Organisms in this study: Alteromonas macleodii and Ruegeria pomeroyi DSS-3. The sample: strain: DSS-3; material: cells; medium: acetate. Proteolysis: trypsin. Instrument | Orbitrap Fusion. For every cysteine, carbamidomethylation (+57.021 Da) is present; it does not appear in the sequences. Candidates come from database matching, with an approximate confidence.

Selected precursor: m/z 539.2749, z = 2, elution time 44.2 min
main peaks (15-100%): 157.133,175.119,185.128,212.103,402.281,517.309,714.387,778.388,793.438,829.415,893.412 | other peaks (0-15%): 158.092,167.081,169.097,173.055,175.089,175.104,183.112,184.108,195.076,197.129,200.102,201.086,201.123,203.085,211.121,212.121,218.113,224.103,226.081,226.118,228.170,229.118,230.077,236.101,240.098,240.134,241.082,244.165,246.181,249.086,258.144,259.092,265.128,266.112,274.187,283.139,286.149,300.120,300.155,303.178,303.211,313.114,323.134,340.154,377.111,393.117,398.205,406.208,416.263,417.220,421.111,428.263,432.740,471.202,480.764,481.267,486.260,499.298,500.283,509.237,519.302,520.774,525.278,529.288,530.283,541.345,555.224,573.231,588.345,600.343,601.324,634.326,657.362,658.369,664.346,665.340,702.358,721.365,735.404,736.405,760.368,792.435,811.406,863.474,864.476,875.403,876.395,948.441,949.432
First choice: ALDGGM[Oxidation]TLQR
Estimated confidence: strong
Modifications: oxidation on M6; Chemical formula: C43H76N14O16S; Calculated mass: 1076.5284 Da; Precursor mass error: +6.3 ppm; Backbone bonds with an ion: 8 of 9; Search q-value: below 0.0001; Observed mass: 1076.535 Da
Explained peaks:
m/z 175.119: y1 +R
m/z 303.178: y2 +Q
m/z 416.263: y3 +L
m/z 517.309: y4 +T
m/z 664.346: y5 +M[Oxidation]
m/z 721.365: y6 +G
m/z 778.388: y7 +G
m/z 893.412: y8 +D
m/z 185.128: b2 +AL
m/z 300.155: b3 +D
m/z 158.092: y1-NH3
m/z 286.149: y2-NH3
m/z 499.298: y4-H2O
m/z 500.283: y4-NH3
m/z 600.343: y5-CH4SO
m/z 714.387: y7-CH4SO
m/z 829.415: y8-CH4SO
m/z 875.403: y8-H2O
m/z 876.395: y8-NH3
m/z 157.133: a2
m/z 173.055: DG internal
m/z 201.123: LD-CO internal
m/z 229.118: LD internal
m/z 230.077: DGG internal
m/z 377.111: DGGM[Oxidation] internal